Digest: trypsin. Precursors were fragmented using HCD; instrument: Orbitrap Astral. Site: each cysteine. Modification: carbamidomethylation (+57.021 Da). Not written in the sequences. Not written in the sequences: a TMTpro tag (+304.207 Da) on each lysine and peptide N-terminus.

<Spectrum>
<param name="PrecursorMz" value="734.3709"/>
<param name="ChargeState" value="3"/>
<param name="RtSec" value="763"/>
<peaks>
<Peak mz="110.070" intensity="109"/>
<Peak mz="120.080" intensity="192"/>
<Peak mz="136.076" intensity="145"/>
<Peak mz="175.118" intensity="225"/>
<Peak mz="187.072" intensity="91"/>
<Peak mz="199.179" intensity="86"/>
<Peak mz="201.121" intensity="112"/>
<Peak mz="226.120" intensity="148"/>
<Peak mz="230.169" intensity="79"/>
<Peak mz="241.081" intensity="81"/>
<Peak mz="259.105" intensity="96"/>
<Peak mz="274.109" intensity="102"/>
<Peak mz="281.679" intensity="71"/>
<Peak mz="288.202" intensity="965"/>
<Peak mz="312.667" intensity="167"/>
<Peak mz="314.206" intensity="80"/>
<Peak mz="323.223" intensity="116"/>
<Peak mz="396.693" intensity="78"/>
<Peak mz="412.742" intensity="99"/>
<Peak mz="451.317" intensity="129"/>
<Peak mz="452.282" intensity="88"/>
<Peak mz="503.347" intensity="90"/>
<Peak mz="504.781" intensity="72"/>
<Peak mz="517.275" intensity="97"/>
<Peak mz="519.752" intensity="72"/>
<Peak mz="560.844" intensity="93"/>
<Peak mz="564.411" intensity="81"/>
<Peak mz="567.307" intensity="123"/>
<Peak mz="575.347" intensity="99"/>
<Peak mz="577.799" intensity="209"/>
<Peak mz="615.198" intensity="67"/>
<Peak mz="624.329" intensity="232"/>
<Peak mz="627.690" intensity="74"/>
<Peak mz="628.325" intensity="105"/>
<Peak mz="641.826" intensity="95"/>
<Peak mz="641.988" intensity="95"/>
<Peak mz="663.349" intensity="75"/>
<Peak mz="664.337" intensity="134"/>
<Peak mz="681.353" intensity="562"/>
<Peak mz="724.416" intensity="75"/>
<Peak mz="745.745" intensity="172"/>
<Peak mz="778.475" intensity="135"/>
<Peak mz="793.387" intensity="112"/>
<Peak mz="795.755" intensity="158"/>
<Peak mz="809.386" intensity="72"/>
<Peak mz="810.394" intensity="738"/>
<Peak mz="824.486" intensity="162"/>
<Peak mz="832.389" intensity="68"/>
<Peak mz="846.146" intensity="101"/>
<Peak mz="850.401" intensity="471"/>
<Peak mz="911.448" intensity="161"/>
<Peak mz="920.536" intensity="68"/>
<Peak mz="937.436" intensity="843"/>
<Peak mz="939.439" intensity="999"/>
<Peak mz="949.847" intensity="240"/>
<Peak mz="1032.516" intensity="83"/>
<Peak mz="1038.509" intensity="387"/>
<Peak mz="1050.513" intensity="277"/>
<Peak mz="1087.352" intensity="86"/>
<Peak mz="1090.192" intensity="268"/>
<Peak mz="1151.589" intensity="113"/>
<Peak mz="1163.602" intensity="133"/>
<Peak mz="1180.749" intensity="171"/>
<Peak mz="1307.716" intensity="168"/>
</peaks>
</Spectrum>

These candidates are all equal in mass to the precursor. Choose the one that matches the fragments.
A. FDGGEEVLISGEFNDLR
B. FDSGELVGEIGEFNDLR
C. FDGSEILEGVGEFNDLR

A. Counting the matched b and y ions gives 17 for A, 9 for B and 10 for C.

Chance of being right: 99%
Fragment assignments: 939.439 -> b6, 288.202 -> y2, 937.436 -> y8, 810.394 -> b5, 681.353 -> b4, 850.401 -> y7, 1038.509 -> b7, 1050.513 -> y9, 624.329 -> b3, 175.118 -> y1, 120.080 -> Imm-F, 664.337 -> y5, 1163.602 -> y10, 567.307 -> b2, 1151.589 -> b8, 201.121 -> IS internal, 793.387 -> y6, 517.275 -> y4, 187.072 -> GE internal, 452.282 -> b1, 1032.516 -> y9-H2O, 314.206 -> LIS internal, 663.349 -> b4-H2O, 809.386 -> y15-NH3^2, 832.389 -> y7-H2O